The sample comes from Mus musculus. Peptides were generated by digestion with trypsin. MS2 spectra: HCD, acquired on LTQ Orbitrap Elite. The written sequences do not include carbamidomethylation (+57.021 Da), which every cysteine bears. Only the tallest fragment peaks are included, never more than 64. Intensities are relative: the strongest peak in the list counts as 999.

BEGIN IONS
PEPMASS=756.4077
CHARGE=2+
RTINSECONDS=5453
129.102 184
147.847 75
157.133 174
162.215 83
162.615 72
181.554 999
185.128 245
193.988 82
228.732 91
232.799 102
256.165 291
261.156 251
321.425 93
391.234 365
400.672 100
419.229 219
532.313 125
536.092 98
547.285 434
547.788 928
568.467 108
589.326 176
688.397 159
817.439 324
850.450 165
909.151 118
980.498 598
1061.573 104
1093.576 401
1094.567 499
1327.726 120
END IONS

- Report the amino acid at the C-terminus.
  The residue is asparagine (N).

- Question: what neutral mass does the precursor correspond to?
  Result 1510.801 Da; calc: (m/z − 1.00728) × 2.

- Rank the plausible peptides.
  LAAYLYEVSQLKN
Confidence: firm, 99%

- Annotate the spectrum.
  y2 +KN at 261.156, y5 +SQL at 589.326, y6 +V at 688.397, y7 +E at 817.439, y8 +Y at 980.498, y9 +L at 1093.576, b2 +LA at 185.128, b3 +A at 256.165, b4 +Y at 419.229, b5 +L at 532.313, a2 at 157.133, a4 at 391.234